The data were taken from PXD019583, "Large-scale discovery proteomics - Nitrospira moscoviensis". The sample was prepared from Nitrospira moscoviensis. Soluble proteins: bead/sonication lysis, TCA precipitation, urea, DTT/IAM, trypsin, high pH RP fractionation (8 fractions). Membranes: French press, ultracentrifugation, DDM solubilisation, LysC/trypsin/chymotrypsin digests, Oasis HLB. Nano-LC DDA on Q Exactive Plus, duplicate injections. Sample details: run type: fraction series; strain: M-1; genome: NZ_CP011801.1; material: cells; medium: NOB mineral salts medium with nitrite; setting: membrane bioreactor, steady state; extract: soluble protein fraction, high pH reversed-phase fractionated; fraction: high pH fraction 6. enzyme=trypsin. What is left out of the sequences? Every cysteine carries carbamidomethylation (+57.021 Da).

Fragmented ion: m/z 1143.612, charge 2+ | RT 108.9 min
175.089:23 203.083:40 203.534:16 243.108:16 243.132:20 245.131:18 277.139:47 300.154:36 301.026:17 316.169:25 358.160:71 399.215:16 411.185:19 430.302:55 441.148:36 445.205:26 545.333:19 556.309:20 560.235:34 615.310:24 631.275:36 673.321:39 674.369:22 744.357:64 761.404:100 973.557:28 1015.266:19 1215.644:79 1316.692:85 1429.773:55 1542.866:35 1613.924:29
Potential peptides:
1. AMLEDIAILTGGQVISEDLGIK, 99%
Formula: C100H172N24O34S
Calculated monoisotopic mass: 2285.2188 Da
Protein: Chaperonin GroEL (groEL, A0A0K2G9S5)
Protein positions: 286-307
Organism: Nitrospira moscoviensis
Order not shown by the fragments: A1-M2, G11-Q13, V14-I15, L19-K22
Peaks accounted for:
175.089:23[a2] 203.083:40[b2] 203.534:16[unknown] 243.108:16[int(GGQ)] 243.132:20[int(LE)] 245.131:18[int(ML)] 277.139:47[unknown] 300.154:36[int(DIA)] 301.026:17[unknown] 316.169:25[b3] 358.160:71[int(LED)] 399.215:16[unknown] 411.185:19[unknown] 430.302:55[y4] 441.148:36[unknown] 445.205:26[b4] 545.333:19[y5] 556.309:20[unknown] 560.235:34[b5] 615.310:24[unknown] 631.275:36[unknown] 673.321:39[b6] 674.369:22[y6] 744.357:64[b7] 761.404:100[y7] 973.557:28[y9] 1015.266:19[unknown] 1215.644:79[y12] 1316.692:85[y13] 1429.773:55[y14] 1542.866:35[y15] 1613.924:29[y16]